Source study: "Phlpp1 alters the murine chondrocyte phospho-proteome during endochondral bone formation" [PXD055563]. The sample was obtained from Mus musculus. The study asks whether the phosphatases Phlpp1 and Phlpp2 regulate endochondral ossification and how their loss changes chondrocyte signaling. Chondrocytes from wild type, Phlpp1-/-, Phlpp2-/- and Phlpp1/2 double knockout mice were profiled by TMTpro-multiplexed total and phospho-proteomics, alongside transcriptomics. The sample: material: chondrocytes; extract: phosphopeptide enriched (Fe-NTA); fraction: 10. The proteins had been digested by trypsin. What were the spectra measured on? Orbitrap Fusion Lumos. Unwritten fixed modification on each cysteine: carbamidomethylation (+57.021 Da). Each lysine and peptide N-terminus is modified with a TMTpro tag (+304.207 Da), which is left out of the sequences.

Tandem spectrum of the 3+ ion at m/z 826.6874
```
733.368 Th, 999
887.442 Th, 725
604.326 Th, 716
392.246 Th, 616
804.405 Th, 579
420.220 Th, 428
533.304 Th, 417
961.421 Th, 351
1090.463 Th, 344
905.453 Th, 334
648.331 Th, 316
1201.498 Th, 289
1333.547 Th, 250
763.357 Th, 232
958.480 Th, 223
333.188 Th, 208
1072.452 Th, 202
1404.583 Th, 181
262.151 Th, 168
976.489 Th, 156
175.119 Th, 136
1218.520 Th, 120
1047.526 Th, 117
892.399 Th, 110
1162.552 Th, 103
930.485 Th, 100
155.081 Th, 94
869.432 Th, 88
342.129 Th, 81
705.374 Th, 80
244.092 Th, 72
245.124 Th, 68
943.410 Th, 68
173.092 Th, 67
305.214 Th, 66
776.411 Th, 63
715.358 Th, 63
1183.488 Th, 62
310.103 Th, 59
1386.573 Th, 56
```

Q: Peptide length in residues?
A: 20 residues.

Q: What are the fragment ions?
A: y1+ 175.119 | y2+ 262.151 | y3+ 333.188 | y4+ 420.220 | y5+ 533.304 | y6+ 648.331 | y7+ 763.357 | y8+ 892.399 | b1+ 392.246 | b3+ 604.326 | b4+ 733.368 | b5+ 804.405 | b6+ 905.453 | b7+ 976.489 | b8+ 1047.526 | b9+ 1162.552 | y2-NH3+ 245.124 | y9-H3PO4+ 961.421 | y10-H3PO4+ 1090.463 | y11-H3PO4+ 1218.520 | y12-H3PO4+ 1333.547 | y13-H3PO4+ 1404.583 | b4-H2O+ 715.358 | b6-H2O+ 887.442 | b7-H2O+ 958.480 | a4+ 705.374 | a5+ 776.411 | internal AT-H2O 155.081 | internal AT 173.092 | internal DQ 244.092 | internal PDE 342.129 | cleaved tag 305.214

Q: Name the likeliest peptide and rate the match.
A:
- SPDEATAADQES[+79.9663]EDDLSASR | 99%

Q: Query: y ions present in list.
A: y1, y2, y3, y4, y5, y6, y7 and y8.

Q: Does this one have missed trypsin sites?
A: There are none.

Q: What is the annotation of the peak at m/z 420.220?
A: Assignment for m/z 420.220: y4+, i.e. the last 4 residues (SASR), charge 1+.